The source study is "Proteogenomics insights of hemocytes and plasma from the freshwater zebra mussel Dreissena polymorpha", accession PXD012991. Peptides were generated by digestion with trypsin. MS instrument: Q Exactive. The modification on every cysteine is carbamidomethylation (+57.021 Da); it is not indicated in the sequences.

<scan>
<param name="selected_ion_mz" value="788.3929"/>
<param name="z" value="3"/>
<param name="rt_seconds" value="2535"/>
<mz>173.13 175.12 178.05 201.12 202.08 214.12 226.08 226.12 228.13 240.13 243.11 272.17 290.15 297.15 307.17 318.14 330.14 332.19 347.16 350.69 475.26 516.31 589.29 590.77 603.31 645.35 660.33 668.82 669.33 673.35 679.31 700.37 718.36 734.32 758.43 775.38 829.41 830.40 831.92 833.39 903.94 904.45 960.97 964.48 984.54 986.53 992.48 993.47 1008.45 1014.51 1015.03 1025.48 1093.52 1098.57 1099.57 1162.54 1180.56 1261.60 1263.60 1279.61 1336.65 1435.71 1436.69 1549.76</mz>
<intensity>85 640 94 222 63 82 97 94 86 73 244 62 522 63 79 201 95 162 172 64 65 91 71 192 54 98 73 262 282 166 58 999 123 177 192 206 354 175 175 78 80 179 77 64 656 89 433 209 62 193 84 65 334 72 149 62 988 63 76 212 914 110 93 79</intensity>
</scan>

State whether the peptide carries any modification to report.
None to report.

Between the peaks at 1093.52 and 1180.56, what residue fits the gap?
The distance between the peaks is 87.04, which fits the residue mass of serine (S), 87.03.

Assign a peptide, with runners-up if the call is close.
* ISNQNGSLNVGVSTYEPQKGDR (prob. 99%)

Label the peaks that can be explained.
| m/z | ion |
|---|---|
| 173.13 | a2 |
| 175.12 | y1 |
| 201.12 | b2 |
| 202.08 | internal-SN |
| 214.12 | internal-NV |
| 226.12 | internal-PQ |
| 228.13 | internal-LN |
| 243.11 | internal-NQ |
| 290.15 | y2 |
| 297.15 | b3-H2O |
| 330.14 | y3-NH3 |
| 347.16 | y3 |
| 350.69 | y6++ |
| 475.26 | y4 |
| 590.77 | y10++ |
| 603.31 | y5 |
| 668.82 | y12++ |
| 669.33 | y12++ M+1 |
| 700.37 | y6 |
| 718.36 | y13++ |
| 775.38 | y14++ |
| 829.41 | y7 |
| 831.92 | y15++ |
| 903.94 | y17++ |
| 960.97 | y18++ |
| 992.48 | y8 |
| 1093.52 | y9 |
| 1162.54 | y10-H2O |
| 1180.56 | y10 |
| 1261.60 | y11-H2O |
| 1279.61 | y11 |
| 1336.65 | y12 |
| 1435.71 | y13 |
| 1549.76 | y14 |

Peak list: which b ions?
b2.

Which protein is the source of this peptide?
Transcobalamin-like C-terminal domain-containing protein (DPMN_089122, A0A9D4KVD0), residues 110 to 131.

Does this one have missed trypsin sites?
Uncut after K19; total 1.

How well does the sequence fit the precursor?
The calculated m/z equals 788.3910; accordingly, the error equals +2.3 ppm.